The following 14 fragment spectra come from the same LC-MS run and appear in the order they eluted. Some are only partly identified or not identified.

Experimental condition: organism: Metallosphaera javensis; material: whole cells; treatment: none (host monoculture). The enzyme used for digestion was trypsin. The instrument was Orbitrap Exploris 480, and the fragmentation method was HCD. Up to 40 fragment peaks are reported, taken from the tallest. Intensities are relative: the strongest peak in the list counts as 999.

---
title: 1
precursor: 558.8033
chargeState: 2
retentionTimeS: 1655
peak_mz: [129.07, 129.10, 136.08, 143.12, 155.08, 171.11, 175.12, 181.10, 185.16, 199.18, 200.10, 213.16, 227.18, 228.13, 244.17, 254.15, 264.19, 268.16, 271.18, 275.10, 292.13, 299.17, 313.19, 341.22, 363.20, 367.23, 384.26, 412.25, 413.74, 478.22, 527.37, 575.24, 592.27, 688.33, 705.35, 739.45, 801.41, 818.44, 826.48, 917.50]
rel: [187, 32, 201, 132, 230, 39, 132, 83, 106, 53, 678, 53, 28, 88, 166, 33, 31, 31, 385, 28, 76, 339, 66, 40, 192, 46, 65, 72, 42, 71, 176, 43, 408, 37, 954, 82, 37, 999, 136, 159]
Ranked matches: no reliable match

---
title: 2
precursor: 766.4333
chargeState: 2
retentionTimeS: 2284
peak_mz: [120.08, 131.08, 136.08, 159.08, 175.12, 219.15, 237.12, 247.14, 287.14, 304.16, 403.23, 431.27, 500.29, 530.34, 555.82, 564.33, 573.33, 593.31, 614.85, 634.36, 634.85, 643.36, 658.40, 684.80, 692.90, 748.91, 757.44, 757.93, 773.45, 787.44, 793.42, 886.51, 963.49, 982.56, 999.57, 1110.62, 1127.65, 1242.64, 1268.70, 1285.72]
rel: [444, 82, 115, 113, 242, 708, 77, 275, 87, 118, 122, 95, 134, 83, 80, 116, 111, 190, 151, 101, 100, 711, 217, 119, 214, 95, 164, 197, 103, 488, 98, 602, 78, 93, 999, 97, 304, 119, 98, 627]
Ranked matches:
* FVGTQLVEQVNK(+14.02)R (strong, 90%)
Chemical formula: C68H114N20O20
Calculated mass: 1530.8518 Da
Intensity explained: 70%
Cleavages seen: 10 of 12
Stretches of unproven order: Q5-L6, N11-K12
Interpreted peaks: F immonium at 120.08 | int(GT-CO) at 131.08 | int(GT) at 159.08 | y1+ at 175.12 | a2+ at 219.15 | b2+ at 247.14 | int(GTQ) at 287.14 | b3+ at 304.16 | y3+ at 431.27 | y4+ at 530.34 | y9-NH3++ at 555.82 | y9++ at 564.33 | y10++ at 614.85 | y11-H2O++ at 634.36 | y11-NH3++ at 634.85 | y11++ at 643.36 | y5+ at 658.40 | y12++ at 692.90 | y6+ at 787.44 | y7+ at 886.51 | y8-NH3+ at 982.56 | y9-NH3+ at 1110.62 | y9+ at 1127.65 | y11-NH3+ at 1268.70 | y11+ at 1285.72

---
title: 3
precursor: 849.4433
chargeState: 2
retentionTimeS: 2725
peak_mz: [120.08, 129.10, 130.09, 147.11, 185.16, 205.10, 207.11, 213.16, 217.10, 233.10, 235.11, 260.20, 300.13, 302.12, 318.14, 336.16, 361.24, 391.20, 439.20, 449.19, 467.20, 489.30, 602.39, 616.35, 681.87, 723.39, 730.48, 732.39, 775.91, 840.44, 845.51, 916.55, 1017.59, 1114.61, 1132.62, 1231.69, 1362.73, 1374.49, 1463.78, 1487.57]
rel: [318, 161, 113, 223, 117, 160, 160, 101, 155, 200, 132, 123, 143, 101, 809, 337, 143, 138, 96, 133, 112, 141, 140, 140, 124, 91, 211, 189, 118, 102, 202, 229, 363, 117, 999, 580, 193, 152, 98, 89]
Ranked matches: no peptide assigned

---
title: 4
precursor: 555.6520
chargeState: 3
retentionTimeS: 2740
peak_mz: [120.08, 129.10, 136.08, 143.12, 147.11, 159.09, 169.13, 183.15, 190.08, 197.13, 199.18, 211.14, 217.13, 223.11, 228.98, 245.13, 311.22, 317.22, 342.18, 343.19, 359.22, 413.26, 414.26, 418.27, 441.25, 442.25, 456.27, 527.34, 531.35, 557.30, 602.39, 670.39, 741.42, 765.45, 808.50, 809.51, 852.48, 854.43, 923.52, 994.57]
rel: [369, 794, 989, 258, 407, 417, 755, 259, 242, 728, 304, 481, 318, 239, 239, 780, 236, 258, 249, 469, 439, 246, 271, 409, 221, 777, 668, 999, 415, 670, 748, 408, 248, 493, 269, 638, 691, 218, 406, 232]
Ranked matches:
* AKNTAAIAASYALTGLK with an M+1 precursor (very strong, 99%)
Chemical formula: C74H126N20O23
Calculated mass: 1662.9305 Da
Intensity explained: 40%
Cleavages seen: 10 of 16
Stretches of unproven order: A1-A6, G15-L16
Interpreted peaks: y1-H2O+ at 129.10 | Y immonium at 136.08 | y1+ at 147.11 | y3+ at 317.22 | y4+ at 418.27 | b10-H2O++ at 441.25 | y5+ at 531.35 | b6+ at 557.30 | y6+ at 602.39 | b7+ at 670.39 | b8+ at 741.42 | y7+ at 765.45 | y8+ at 852.48 | y9+ at 923.52 | y10+ at 994.57

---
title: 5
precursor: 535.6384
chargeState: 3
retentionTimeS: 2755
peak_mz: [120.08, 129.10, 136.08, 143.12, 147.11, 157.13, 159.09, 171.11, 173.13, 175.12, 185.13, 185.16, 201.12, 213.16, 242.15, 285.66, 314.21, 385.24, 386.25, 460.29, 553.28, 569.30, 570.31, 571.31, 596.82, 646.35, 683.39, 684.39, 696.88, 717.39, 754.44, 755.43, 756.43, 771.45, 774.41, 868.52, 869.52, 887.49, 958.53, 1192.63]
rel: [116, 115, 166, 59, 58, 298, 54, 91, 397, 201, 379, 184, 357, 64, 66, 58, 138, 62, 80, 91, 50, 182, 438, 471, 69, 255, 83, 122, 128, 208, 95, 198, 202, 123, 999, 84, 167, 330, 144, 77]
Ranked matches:
* IVSIDQEYNLK(+14.02)LR (very weak, 20%)
* IVSID(+14.02)QEYNLKLR (very weak, 10%)
* IVSIDQE(+14.02)YNLKLR (very weak, 5%)
Interpreted peaks (top candidate): Y immonium at 136.08 | y1+ at 175.12 | a2+ at 185.16 | b2+ at 213.16 | y9++ at 596.82 | y11++ at 696.88 | y9+ at 1192.63

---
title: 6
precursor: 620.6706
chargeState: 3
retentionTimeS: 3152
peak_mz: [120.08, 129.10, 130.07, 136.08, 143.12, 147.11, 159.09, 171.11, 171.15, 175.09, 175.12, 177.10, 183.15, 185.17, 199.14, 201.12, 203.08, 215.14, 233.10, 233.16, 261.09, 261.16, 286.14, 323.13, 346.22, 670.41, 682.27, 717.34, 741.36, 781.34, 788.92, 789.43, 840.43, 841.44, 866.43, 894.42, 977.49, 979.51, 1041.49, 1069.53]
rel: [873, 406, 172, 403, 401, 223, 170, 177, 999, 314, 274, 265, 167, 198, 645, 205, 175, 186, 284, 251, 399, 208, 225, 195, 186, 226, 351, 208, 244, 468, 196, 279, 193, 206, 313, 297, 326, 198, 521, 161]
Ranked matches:
* MAELVNQEFKPLEVK(+14.02)A (very weak, 30%)
* MAELVNQEFKPLE(+14.02)VKA (very weak, 10%)
Interpreted peaks (top candidate): F immonium at 120.08 | a2+ at 175.09 | b2+ at 203.08 | y2-NH3+ at 215.14 | y6+ at 670.41

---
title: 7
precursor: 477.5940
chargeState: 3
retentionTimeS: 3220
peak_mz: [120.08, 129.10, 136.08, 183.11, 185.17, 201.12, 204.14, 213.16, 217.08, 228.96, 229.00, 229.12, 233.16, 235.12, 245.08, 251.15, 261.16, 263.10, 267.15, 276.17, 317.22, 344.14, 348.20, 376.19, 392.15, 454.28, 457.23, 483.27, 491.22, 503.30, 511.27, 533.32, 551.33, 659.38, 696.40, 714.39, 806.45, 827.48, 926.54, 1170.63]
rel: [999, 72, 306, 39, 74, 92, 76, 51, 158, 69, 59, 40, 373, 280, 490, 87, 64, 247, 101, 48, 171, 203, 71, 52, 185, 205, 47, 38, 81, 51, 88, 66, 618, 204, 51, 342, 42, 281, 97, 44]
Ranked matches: no confident match

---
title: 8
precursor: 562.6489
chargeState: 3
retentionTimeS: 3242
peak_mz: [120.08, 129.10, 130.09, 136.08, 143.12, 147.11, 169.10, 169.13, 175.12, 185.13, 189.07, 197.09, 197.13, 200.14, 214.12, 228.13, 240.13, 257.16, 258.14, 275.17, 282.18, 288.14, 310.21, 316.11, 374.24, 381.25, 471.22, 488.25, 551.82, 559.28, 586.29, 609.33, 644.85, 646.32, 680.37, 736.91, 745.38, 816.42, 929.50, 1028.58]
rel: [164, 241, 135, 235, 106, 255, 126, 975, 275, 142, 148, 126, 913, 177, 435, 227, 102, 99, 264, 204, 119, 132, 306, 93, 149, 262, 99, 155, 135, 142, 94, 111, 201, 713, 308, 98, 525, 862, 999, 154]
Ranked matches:
* VNIAADSELIK(+14.02)EIEK (very weak, 20%)
* VNIAADSELIKE(+14.02)IEK (very weak, 5%)
* VNIAADSE(+14.02)LIKEIEK (very weak, 5%)
Interpreted peaks (top candidate): y1-H2O+ at 129.10 | y1-NH3+ at 130.09 | y1+ at 147.11 | b2-NH3+ at 197.09 | b2+ at 214.12 | y2-H2O+ at 258.14 | y9++ at 551.82 | y10++ at 609.33 | y11++ at 644.85 | y12++ at 680.37 | y13++ at 736.91

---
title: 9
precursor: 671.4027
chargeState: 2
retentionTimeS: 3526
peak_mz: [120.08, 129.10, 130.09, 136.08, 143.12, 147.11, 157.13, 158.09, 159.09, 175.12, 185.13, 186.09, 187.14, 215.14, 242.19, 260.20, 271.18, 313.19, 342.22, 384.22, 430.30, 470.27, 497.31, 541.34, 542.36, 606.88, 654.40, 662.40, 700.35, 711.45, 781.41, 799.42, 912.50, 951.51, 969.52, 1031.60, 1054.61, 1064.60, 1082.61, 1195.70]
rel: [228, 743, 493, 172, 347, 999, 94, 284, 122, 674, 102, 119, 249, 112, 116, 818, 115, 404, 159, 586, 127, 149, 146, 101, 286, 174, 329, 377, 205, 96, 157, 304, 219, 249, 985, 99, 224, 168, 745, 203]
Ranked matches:
* EEGLK(+14.02)EVLGILK (moderate, 65%)
* EEGLKE(+14.02)VLGILK (very weak, 20%)
Interpreted peaks (top candidate): y1-H2O+ at 129.10 | y1-NH3+ at 130.09 | y1+ at 147.11 | y2-H2O+ at 242.19 | y2+ at 260.20 | y4+ at 430.30 | y10++ at 542.36 | y11++ at 606.88 | precursor-H2O++ at 662.40 | b6+ at 700.35 | b7-H2O+ at 781.41 | b7+ at 799.42 | b8+ at 912.50 | b9-H2O+ at 951.51 | b9+ at 969.52 | a10+ at 1054.61 | b10-H2O+ at 1064.60 | b10+ at 1082.61 | b11+ at 1195.70

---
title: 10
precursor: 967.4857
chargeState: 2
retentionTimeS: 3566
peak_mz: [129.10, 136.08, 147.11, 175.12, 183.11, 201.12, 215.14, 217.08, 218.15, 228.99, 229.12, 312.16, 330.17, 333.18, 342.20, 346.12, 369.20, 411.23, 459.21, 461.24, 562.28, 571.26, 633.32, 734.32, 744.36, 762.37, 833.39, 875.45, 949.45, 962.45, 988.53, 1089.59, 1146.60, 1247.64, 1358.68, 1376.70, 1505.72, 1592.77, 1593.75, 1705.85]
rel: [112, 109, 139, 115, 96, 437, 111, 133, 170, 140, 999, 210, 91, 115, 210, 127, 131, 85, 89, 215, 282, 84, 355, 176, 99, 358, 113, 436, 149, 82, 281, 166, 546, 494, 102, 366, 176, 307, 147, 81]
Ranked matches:
* VELSEE(+14.02)SGTLLEATGADAK (very weak, 30%)
Interpreted peaks: y1-H2O+ at 129.10 | y1+ at 147.11 | a2+ at 201.12 | int(TL) at 215.14 | int(SE) at 217.08 | y2+ at 218.15 | b2+ at 229.12 | int(ELS-H2O) at 312.16 | int(ELS) at 330.17 | y3+ at 333.18 | b3+ at 342.20 | b4-H2O+ at 411.23 | int(ELSE) at 459.21 | y5+ at 461.24 | y6+ at 562.28 | y7+ at 633.32 | y8-H2O+ at 744.36 | y8+ at 762.37 | y9+ at 875.45 | y10+ at 988.53 | y11+ at 1089.59 | y12+ at 1146.60 | y14-H2O+ at 1358.68 | y14+ at 1376.70 | y16+ at 1592.77 | y17+ at 1705.85

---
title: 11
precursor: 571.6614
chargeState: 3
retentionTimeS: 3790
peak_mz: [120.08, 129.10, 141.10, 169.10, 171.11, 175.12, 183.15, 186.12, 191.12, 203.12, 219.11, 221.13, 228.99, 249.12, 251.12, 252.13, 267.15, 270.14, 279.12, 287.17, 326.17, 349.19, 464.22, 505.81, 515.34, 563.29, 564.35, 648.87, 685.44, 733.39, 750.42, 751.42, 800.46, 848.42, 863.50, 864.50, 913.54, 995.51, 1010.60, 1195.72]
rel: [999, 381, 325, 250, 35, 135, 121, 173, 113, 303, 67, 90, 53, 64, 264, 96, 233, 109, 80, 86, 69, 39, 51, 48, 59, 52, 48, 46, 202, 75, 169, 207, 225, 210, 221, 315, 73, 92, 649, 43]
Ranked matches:
* PATFTGKPIDLGGLAVR (very strong, 99%)
Chemical formula: C78H129N21O22
Calculated mass: 1711.9621 Da
Intensity explained: 52%
Cleavages seen: 8 of 16
Stretches of unproven order: P1-A2, F4-T5, G6-K7, L11-V16
Interpreted peaks: F immonium at 120.08 | a2+ at 141.10 | b2+ at 169.10 | int(LG) at 171.11 | y1+ at 175.12 | int(GK) at 186.12 | int(TF-CO) at 221.13 | int(TF) at 249.12 | b3+ at 270.14 | int(TGK) at 287.17 | int(PID) at 326.17 | y10++ at 505.81 | y7+ at 685.44 | y8+ at 800.46 | y9+ at 913.54 | y10+ at 1010.60 | y12+ at 1195.72

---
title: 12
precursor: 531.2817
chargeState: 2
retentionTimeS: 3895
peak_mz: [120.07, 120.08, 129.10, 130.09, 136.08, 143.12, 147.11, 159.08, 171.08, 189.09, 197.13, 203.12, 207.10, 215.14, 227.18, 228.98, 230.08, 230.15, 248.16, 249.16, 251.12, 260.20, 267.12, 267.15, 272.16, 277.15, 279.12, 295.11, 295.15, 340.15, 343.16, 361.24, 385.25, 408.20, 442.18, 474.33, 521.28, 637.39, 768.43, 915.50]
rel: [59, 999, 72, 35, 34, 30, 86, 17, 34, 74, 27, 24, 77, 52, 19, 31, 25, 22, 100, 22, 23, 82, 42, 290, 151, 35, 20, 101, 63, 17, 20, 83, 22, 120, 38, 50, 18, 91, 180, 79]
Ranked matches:
* ELDNIVGIST with an M+1 precursor (weak, 60%)
Interpreted peaks: y1+ at 120.07 | y2-H2O+ at 189.09 | y2+ at 207.10 | a2+ at 215.14 | b3-H2O+ at 340.15

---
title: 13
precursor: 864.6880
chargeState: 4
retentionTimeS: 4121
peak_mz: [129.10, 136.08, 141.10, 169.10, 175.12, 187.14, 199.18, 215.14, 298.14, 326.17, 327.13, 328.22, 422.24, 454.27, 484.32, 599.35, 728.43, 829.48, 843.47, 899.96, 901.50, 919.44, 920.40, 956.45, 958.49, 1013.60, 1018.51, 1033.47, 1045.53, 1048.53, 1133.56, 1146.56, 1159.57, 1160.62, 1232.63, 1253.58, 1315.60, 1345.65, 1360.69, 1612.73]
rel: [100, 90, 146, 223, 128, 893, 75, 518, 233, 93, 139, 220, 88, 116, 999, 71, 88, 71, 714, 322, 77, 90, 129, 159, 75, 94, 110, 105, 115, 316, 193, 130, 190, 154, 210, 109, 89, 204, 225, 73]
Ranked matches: unknown

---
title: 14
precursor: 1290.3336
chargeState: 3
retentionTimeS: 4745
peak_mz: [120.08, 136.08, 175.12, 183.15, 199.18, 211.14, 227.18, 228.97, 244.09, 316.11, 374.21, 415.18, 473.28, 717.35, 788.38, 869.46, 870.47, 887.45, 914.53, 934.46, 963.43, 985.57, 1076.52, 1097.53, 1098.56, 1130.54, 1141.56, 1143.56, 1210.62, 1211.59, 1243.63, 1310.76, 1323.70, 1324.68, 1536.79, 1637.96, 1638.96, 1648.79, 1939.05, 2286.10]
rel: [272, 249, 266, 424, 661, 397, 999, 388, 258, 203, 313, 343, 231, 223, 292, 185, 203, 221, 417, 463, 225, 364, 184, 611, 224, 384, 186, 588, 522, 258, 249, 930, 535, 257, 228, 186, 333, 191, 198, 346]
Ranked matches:
* LLLPIYVEDAVNEIPDTTGMFNVIIYGNEMDKLK with an M+1 precursor (weak, 60%)
Interpreted peaks: F immonium at 120.08 | Y immonium at 136.08 | a2+ at 199.18 | b2+ at 227.18 | int(EDA) at 316.11 | int(PIY) at 374.21 | int(VEDA) at 415.18 | int(PIYV) at 473.28 | int(PIYVED) at 717.35 | y8+ at 934.46 | y9+ at 1097.53 | y20++ at 1143.56 | y10+ at 1210.62 | y11+ at 1323.70 | y13+ at 1536.79 | y20+ at 2286.10